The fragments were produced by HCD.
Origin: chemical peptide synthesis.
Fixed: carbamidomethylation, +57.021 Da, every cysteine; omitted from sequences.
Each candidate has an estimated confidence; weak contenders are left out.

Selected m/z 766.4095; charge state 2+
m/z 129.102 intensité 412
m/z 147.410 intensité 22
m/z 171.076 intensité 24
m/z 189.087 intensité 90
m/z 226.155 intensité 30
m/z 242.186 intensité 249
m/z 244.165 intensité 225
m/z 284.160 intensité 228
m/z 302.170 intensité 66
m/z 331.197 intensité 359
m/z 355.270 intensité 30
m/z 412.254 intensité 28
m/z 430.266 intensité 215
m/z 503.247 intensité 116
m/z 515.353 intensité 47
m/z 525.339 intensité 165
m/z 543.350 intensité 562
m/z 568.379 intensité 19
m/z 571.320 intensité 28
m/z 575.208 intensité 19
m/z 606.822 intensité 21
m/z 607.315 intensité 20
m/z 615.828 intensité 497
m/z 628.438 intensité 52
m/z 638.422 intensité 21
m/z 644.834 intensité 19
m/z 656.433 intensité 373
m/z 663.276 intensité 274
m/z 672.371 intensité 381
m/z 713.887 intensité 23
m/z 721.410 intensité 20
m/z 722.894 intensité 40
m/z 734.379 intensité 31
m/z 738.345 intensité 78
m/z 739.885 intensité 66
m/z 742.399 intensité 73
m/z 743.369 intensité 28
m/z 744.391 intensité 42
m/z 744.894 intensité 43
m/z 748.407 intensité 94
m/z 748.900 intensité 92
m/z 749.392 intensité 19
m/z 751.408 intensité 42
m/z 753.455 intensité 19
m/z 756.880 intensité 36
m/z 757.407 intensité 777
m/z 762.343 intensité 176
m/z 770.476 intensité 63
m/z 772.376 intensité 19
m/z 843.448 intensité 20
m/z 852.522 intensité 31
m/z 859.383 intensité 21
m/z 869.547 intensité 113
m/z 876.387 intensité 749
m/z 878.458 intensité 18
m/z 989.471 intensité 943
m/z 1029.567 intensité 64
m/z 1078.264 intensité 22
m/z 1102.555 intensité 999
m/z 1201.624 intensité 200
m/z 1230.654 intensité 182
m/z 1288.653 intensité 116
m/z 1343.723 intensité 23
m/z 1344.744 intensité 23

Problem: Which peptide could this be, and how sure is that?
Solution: STLKLINVCGDSPK - confident

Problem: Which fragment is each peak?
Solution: y1-H2O = 129.102, b2-H2O = 171.076, b2 = 189.087, y2-H2O = 226.155, internal-LK = 242.186, y2 = 244.165, b3-H2O = 284.160, b3 = 302.170, y3 = 331.197, internal-LKL = 355.270, b4-H2O = 412.254, b4 = 430.266, y5 = 503.247, a5 = 515.353, b5-H2O = 525.339, b5 = 543.350, y11-H2O²⁺ = 606.822, y11-NH3²⁺ = 607.315, y11²⁺ = 615.828, a6 = 628.438, b6-H2O = 638.422, b12²⁺ = 644.834, b6 = 656.433, y6 = 663.276, y12²⁺ = 672.371, y13-H2O²⁺ = 713.887, y13²⁺ = 722.894, b7-NH3 = 753.455, precursor-H2O²⁺ = 757.407, y7 = 762.343, b7 = 770.476, b8-NH3 = 852.522, b8 = 869.547, y8 = 876.387, y9 = 989.471, b9 = 1029.567, y10 = 1102.555, b11 = 1201.624, y11 = 1230.654, b12 = 1288.653, y12 = 1343.723

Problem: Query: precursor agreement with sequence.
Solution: Calc. m/z 766.4111, error -2.0 ppm.

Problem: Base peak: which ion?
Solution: m/z 1102.555 corresponds to y10, i.e. the last 10 residues (LINVCGDSPK), charge 1+.

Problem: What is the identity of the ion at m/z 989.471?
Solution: mz=989.471; ion=y9; description=the last 9 residues (INVCGDSPK), charge 1+